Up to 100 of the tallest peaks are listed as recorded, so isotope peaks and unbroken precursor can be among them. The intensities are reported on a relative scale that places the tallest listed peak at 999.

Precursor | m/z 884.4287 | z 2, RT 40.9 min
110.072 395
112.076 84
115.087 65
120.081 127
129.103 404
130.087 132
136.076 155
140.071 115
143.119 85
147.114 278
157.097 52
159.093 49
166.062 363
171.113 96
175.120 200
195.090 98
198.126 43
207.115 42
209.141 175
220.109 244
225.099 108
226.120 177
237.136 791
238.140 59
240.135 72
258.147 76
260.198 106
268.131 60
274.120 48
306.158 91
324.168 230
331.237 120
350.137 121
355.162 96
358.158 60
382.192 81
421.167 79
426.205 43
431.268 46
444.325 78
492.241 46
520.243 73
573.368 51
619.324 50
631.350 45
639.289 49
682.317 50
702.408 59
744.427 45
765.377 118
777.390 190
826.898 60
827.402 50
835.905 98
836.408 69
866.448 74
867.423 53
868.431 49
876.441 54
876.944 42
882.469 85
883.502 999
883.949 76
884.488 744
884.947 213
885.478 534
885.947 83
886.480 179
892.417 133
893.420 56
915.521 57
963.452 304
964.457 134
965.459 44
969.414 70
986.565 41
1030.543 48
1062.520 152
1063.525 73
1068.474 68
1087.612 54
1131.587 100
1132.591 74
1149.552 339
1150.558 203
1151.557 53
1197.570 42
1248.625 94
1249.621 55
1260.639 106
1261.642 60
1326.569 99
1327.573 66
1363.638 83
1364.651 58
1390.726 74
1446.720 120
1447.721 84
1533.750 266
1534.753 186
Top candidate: VASFDVSVADSANSGSVR [99%]
Modifications: none; Calculated mass: 1766.8435 Da; Error: -0.4 ppm; Cleavages seen: 10 of 17; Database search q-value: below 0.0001
Ion assignments:
1149.55: b12
963.45: y10
1150.56: b12 13C
175.12: y1
777.39: y8
1062.52: y11
964.46: y10 13C
892.42: y9
120.08: imm. F
350.14: int(SFD)
171.11: b2
1248.63: y13
143.12: a2
1363.64: y14
258.15: b3
1063.53: y11 13C
520.24: b5
240.14: b3-H2O
1364.65: y14 13C
893.42: y9 13C
1249.62: y13 13C
876.44: b9
1151.56: b12 13C2
619.32: y6
682.32: y14++
965.46: y10 13C2

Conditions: Digestion protease: trypsin. Peptides were fragmented with HCD.